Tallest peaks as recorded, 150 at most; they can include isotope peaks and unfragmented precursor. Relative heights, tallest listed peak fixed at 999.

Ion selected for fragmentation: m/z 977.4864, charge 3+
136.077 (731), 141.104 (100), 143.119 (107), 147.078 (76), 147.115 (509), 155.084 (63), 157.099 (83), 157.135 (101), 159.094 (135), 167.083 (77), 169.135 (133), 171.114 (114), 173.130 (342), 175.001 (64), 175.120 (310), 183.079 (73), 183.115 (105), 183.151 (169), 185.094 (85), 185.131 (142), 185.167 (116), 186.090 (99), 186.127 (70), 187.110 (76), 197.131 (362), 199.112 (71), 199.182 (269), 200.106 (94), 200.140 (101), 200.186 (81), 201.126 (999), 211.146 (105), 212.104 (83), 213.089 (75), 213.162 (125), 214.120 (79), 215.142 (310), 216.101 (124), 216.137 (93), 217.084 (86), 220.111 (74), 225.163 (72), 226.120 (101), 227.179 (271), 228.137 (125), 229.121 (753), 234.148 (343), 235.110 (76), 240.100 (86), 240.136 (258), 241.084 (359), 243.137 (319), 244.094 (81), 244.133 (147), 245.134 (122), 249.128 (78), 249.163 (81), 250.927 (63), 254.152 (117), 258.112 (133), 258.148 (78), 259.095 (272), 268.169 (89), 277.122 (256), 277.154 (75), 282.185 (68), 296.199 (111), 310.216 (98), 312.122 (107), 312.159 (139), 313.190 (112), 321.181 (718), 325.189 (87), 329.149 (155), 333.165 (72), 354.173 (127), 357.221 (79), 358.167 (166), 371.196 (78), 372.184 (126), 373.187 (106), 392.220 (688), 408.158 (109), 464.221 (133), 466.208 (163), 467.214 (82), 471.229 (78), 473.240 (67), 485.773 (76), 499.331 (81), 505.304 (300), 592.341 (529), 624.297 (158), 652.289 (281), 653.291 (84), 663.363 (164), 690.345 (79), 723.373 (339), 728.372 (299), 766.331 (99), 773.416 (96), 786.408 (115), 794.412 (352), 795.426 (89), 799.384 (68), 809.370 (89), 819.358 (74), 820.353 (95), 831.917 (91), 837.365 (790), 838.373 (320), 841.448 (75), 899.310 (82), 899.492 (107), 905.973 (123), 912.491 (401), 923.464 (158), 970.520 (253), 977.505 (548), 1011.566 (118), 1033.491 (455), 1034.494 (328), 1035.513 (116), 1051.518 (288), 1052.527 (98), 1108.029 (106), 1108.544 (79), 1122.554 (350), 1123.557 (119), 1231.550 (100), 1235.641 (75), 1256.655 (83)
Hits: unidentified
Measured neutral mass: 2929.437 Da

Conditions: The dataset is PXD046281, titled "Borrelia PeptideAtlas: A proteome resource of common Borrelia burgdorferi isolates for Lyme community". organism=Borreliella burgdorferi. Proteome resource for common Borrelia burgdorferi isolates, built from total proteome, secretome and membrane proteome datasets of laboratory and infective isolates grown under different conditions. These runs cover B31 in stationary phase, surface-biotinylated membrane proteome of B31-5A4, and a high pH fractionated total proteome of B31-5A4. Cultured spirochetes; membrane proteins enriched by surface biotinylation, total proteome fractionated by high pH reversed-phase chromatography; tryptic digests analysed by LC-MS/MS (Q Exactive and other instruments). The sample: strain: B31; time: stationary phase; method: Q Exactive.